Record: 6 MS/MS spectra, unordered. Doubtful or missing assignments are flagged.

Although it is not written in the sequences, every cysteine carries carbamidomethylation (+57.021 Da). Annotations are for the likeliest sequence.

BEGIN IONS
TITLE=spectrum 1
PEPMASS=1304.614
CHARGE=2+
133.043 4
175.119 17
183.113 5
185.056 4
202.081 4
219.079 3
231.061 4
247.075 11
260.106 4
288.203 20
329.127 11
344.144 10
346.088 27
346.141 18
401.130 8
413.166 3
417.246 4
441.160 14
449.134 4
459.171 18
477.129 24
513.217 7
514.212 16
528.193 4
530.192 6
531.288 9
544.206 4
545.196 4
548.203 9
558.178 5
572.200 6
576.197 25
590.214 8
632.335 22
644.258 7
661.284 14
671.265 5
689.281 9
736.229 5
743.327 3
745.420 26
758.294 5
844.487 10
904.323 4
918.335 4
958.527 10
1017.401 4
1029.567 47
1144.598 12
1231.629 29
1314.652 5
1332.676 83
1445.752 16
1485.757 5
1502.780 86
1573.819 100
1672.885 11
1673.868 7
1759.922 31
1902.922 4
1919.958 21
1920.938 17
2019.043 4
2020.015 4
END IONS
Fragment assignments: y1 +R = 175.119 | y2 +L = 288.203 | y3 +E = 417.246 | y4 +N = 531.288 | y5 +T = 632.335 | y6 +L = 745.420 | y7 +V = 844.487 | y8 +N = 958.527 | y9 +A = 1029.567 | y10 +D = 1144.598 | y11 +S = 1231.629 | y12 +T = 1332.676 | y13 +I = 1445.752 | y14 +G = 1502.780 | y15 +A = 1573.819 | y16 +V = 1672.885 | y17 +S = 1759.922 | y18 +C = 1919.958 | b3 +LN(deam)D = 344.144 | b4 +D = 459.171 | b5 +M = 590.214 | b6 +V = 689.281 | y12-18 = 1314.652 | y14-17 = 1485.757 | y18-17 = 1902.922 | b4-18 = 441.160 | b5-18 = 572.200 | b6-18 = 671.265 | b8-18 = 918.335 | b9-18 = 1017.401 | a6 = 661.284 | internal DM-28 = 219.079 | internal N(deam)D = 231.061 | internal DM = 247.075 | internal VC = 260.106 | internal N(deam)DD = 346.088 | internal DMV = 346.141 | internal N(deam)DDM = 477.129 | Imm-C(cam) = 133.043
Top candidate: LN(deam)DDMVCSVAGITSDANVLTNELR
Confidence: fairly high, 95%
Calculated mass: 2607.2156 Da
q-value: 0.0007
Neutral mass: 2607.213 Da

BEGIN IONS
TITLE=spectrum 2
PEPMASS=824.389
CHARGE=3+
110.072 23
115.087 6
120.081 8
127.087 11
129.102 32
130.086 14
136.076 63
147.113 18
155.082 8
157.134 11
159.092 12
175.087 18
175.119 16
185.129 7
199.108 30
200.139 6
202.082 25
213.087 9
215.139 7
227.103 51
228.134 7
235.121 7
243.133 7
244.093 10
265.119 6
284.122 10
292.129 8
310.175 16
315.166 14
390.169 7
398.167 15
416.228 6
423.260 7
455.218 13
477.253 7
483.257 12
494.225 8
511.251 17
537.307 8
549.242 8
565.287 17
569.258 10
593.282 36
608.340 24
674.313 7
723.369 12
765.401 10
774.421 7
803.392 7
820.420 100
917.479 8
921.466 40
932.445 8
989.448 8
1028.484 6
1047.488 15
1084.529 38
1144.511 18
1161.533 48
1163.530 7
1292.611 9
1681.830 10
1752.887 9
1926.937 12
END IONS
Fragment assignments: y1 +K = 147.113 | y2 +Y = 310.175 | y3 +L = 423.260 | y4 +N = 537.307 | y5 +A = 608.340 | y6 +D = 723.369 | y7 +P = 820.420 | y8 +T = 921.466 | y9 +Y = 1084.529 | b2 +GP = 155.082 | b5 +W(ox)VH = 593.282 | b9 = 1047.488 | b10 +N = 1161.533 | y1-18 = 129.102 | y1-17 = 130.086 | y7-17 = 803.392 | y11-18 = 1292.611 | b10-17 = 1144.511 | a2 = 127.087 | a5 = 565.287 | internal TP = 199.108 | internal NL-28 = 200.139 | internal PD = 213.087 | internal EI-28 = 215.139 | internal PE = 227.103 | internal NL = 228.134 | internal EI = 243.133 | internal YT = 265.119 | internal PDA = 284.122 | internal PEY = 390.169 | internal PDAN = 398.167 | internal PDANL = 511.251 | internal PEIDN = 569.258 | internal PDANLY = 674.313 | Imm-H = 110.072 | Imm-Y = 136.076 | Imm-W = 159.092
Top candidate: GPW(ox)VHPEIDNPEYTPDANLYK
Confidence: medium, 65%
Other candidates: GPWVH(ox)PEIDNPEYTPDANLYK - very low, 10%
Same sequence; the site is what is uncertain.
Neutral mass: 2470.145 Da

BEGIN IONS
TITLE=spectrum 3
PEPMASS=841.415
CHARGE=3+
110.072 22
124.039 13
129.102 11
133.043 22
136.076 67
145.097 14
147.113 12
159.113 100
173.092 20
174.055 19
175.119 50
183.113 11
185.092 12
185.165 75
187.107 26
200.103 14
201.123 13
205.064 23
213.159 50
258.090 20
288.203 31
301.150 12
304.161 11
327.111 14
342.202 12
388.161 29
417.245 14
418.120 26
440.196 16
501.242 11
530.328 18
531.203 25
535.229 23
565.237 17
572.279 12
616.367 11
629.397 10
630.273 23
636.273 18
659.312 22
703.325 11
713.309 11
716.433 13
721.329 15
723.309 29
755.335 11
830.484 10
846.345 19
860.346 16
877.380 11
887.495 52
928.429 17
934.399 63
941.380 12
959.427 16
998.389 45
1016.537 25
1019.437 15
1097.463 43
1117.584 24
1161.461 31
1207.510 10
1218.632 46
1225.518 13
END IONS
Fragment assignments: y1 +R = 175.119 | y2 +I = 288.203 | y3 +E = 417.245 | y4 +I = 530.328 | y5 +V = 629.397 | y6 +S = 716.433 | y8 +GN = 887.495 | y9 +E = 1016.537 | y10 +T = 1117.584 | y11 +T = 1218.632 | b2 +SV = 187.107 | b6 = 721.329 | b12^2 = 703.325 | a2 = 159.113 | internal NSV = 301.150 | internal VIE = 342.202 | internal YAH(ox) = 388.161 | internal YAH(ox)F = 535.229 | Imm-H = 110.072 | Imm-C(cam) = 133.043 | Imm-Y = 136.076
Top candidate: SVYAH(ox)FPINCVTTEGNSVIEIR
Confidence: medium, 70%
Neutral mass: 2521.223 Da

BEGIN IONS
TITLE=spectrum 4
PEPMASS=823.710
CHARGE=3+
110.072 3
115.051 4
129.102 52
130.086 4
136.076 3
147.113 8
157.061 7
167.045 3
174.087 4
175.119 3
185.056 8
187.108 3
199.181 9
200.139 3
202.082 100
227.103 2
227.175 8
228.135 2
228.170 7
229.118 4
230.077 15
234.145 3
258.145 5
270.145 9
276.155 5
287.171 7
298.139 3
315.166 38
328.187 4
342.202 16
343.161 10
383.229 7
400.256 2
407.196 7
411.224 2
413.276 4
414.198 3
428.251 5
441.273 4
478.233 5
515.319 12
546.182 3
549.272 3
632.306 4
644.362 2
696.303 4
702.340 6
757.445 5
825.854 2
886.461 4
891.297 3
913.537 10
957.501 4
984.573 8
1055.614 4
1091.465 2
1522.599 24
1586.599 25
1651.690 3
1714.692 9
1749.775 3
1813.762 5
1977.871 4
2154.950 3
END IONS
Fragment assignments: y1 +K = 147.113 | y2 +E = 276.155 | y3 +M = 407.196 | y4 +A = 478.233 | y5 +A = 549.272 | y6 +M(ox) = 696.303 | y13 = 1586.599 | y14 +K = 1714.692 | y15 +V = 1813.762 | y18 +ILD = 2154.950 | b2 +SN = 202.082 | b3 +I = 315.166 | b4 +I = 428.251 | y1-18 = 129.102 | y1-17 = 130.086 | y2-18 = 258.145 | y6-64 = 632.306 | y13-64 = 1522.599 | y15-64 = 1749.775 | y17-64 = 1977.871 | b2-17 = 185.056 | b3-17 = 298.139 | b4-17 = 411.224 | a2 = 174.087 | a3 = 287.171 | a4 = 400.256 | internal II-28 = 199.181 | internal NI-28 = 200.139 | internal II = 227.175 | internal NI = 228.135 | internal VK = 228.170 | internal LD = 229.118 | internal LDV = 328.187 | internal ILD = 342.202 | internal ILDV = 441.273 | internal PW(diox)DD = 546.182
Top candidate: SNIILDVKPW(diox)DDETDM(ox)AAMEK
Confidence: medium, 80%
Neutral mass: 2468.108 Da

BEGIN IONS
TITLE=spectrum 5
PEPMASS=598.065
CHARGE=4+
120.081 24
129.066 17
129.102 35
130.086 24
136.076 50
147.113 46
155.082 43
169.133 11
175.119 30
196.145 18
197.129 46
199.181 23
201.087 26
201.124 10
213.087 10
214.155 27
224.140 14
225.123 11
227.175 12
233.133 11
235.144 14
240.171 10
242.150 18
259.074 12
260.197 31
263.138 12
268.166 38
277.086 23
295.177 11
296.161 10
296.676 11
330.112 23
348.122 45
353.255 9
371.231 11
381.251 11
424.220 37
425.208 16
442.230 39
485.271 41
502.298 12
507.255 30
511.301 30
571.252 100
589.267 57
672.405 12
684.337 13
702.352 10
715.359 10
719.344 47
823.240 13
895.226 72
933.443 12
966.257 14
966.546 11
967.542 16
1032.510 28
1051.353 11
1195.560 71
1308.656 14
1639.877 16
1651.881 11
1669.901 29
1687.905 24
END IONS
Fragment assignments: y1 +K = 147.113 | y2 +L = 260.197 | y4 +NQ = 502.298 | y6 +GL = 672.405 | y16 = 1687.905 | b2 +QI = 242.150 | b4 +AE = 442.230 | b5 +M(ox) = 589.267 | b6 +L = 702.352 | y1-18 = 129.102 | y1-17 = 130.086 | y3-17 = 371.231 | y4-17 = 485.271 | y16-18 = 1669.901 | b2-18 = 224.140 | b2-17 = 225.123 | b3-18 = 295.177 | b3-17 = 296.161 | b4-18 = 424.220 | b4-17 = 425.208 | b5-18 = 571.252 | b6-18 = 684.337 | a2 = 214.155 | internal LPG = 268.166 | internal AEM(ox)-18 = 330.112 | internal AEM(ox) = 348.122 | internal LPGI = 381.251
Top candidate: QIAEM(ox)LPGILSQLGPEGLNQLK + an aluminium ion in place of three protons (+23.958 Da) (site open)
Confidence: low, 40%
Neutral mass: 2388.231 Da

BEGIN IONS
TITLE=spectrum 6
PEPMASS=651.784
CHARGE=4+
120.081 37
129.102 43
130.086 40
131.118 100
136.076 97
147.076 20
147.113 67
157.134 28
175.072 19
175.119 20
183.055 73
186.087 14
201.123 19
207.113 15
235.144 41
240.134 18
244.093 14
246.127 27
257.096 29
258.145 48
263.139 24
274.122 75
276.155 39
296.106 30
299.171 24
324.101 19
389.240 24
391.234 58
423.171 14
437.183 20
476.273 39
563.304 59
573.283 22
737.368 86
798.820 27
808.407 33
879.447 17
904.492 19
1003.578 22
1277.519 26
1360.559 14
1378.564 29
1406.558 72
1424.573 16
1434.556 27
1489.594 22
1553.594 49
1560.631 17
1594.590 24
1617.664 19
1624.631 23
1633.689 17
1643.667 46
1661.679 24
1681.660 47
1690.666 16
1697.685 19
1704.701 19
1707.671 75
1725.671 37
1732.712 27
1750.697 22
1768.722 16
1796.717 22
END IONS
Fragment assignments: y1 +K = 147.113 | y2 +E = 276.155 | y3 +L = 389.240 | y4 +S = 476.273 | y5 +S = 563.304 | y7 +SS = 737.368 | y8 +A = 808.407 | y9 +A = 879.447 | b2 +LC = 274.122 | b3 +Y = 437.183 | b10 = 1277.519 | b11 +E = 1406.558 | b12 +M(ox) = 1553.594 | b13 +A = 1624.631 | b14 +T = 1725.671 | b15 +A = 1796.717 | y1-18 = 129.102 | y1-17 = 130.086 | y2-18 = 258.145 | b12-64 = 1489.594 | b13-64 = 1560.631 | b14-64 = 1661.679 | b14-18 = 1707.671 | b15-64 = 1732.712 | a2 = 246.127 | a11 = 1378.564 | a14 = 1697.685 | a15 = 1768.722 | internal SS-28 = 147.076 | internal SS = 175.072 | internal SL = 201.123 | internal YV-28 = 235.144 | internal YV = 263.139 | internal CY-28 = 296.106 | internal CY = 324.101 | internal CYV = 423.171 | Imm-F = 120.081 | Imm-Y = 136.076
Top candidate: LCYVALDFEQEM(ox)ATAASSSSLEK with a calcium ion in place of two protons (+37.947 Da) (unlocalised)
Confidence: fairly high, 90%
Neutral mass: 2603.107 Da

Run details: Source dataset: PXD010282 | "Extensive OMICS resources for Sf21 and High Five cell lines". Species in the dataset: Spodoptera frugiperda and Trichoplusia ni. Proteolytic enzyme: trypsin. Fragment m/z values are singly charged equivalents where a charge could be assigned, and as recorded otherwise.